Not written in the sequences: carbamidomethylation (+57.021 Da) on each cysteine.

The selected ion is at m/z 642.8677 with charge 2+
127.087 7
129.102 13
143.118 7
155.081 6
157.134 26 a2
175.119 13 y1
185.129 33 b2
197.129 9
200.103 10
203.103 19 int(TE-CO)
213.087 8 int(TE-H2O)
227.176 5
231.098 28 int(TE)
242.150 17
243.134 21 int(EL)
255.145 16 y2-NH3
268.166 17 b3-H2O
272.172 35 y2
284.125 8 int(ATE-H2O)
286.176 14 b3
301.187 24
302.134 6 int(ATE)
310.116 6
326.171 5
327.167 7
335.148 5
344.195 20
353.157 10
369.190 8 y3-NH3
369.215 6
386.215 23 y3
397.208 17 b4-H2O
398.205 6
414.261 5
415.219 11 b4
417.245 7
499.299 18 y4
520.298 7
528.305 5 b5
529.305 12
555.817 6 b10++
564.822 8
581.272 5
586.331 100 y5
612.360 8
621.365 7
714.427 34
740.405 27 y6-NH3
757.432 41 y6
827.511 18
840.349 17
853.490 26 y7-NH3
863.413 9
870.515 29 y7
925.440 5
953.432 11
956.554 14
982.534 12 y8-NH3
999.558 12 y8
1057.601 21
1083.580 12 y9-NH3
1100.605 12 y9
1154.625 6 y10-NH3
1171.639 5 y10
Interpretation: LATELK(carb)SLNPR
Estimated probability: 98%
Mass error: +0.9 ppm | Share of listed intensity explained: 64% | From protein: Myeloperoxidase (MPO, P05164) | Residues: 426-436 | Residues whose order the peaks leave open: none

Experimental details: The sample comes from Homo sapiens. Sample details: clinical group: histologically normal; time: adult; material: monocytes; extract: basic reversed-phase peptide fractionation; method: basic reversed-phase fractionation, LTQ Orbitrap Elite; fraction: 27. Enzyme: trypsin. Fragmentation | HCD.